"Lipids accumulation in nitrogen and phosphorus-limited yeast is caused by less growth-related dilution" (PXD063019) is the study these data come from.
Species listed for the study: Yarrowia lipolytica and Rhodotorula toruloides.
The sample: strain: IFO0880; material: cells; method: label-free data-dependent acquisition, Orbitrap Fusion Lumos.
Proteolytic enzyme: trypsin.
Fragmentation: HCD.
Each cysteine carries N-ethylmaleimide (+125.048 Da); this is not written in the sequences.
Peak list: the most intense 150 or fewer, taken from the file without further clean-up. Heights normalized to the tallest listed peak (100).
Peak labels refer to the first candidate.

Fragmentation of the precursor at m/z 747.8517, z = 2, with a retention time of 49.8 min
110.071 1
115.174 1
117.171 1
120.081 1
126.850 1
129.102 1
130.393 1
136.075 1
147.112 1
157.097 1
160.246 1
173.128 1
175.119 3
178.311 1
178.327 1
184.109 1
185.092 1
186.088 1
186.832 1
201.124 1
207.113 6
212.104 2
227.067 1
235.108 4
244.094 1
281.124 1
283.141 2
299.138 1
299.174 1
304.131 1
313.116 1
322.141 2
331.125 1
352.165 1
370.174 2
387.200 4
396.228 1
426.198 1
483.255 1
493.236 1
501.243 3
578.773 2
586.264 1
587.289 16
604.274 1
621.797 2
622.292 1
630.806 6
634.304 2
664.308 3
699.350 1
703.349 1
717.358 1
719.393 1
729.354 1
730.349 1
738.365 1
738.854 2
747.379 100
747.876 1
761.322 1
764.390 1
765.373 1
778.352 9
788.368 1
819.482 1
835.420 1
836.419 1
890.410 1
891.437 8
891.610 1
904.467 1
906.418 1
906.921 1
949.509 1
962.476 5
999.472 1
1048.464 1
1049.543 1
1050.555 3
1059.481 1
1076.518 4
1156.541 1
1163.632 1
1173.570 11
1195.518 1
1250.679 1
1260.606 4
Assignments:
y1 +R: 175.119
y3 +PD: 387.200
y4 +N: 501.243
y5 +Y: 664.308
y6 +N: 778.352
y7 +L: 891.437
y8 +A: 962.476
y9 +N: 1076.518
y10 +P: 1173.570
y10 2+: 587.289
y11 +S: 1260.606
y11 2+: 630.806
b2 +SF: 235.108
b3 +S: 322.141
b6 +PNA: 604.274
b7 +L: 717.358
y3-NH3: 370.174
y6-NH3: 761.322
y9-NH3: 1059.481
y10-NH3: 1156.541
y10-NH3 2+: 578.773
y11-H2O 2+: 621.797
b3-H2O: 304.131
b6-H2O: 586.264
b7-H2O: 699.350
a2: 207.113
precursor-H2O 2+: 738.854
int SP-CO: 157.097
int PN-CO: 184.109
int SP: 185.092
int NA: 186.088
int PN: 212.104
int SPN-H2O: 281.124
int PNA: 283.141
int SPN: 299.138
int NAL: 299.174
int PNAL: 396.228
immonium F: 120.081
immonium Y: 136.075
Rank 1: SFSPNALNYNPDR
ID confidence: very high
Alternatives: n/a
Formula: C65H95N19O22
Explained intensity: 44%
Precursor neutral mass: 1493.689 Da
Residues the ladder does not order: S1-F2, P11-D12